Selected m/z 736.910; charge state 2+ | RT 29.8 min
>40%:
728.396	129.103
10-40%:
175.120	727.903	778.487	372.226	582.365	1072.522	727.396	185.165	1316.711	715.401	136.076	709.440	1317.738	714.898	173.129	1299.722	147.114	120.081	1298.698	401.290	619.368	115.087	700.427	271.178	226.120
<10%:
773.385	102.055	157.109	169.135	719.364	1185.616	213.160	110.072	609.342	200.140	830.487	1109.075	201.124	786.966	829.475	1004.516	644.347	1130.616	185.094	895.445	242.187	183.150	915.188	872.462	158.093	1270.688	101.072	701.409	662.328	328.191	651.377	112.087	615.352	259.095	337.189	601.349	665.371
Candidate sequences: not identified

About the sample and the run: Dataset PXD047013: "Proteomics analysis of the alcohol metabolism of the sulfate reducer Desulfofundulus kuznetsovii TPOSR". Biological source: Desulfofundulus sp. TPOSR. The study asks which enzymes a newly isolated thermophilic sulfate reducer uses to oxidise methanol, since its methyl transferase operon is incomplete. Cells were grown with sulfate and methanol, ethanol or lactate as electron donor, in medium with or without cobalt and vitamin B12, and whole-cell proteomes were compared by label-free quantification. Sample details: strain: TPOSR (DSM 110707); genome: GCF_011393055.1; material: cells; treatment: lactate (20 mM) as electron donor; time: mid-exponential phase. Digested with trypsin. Spectra were recorded on Orbitrap Exploris 480 using HCD fragmentation.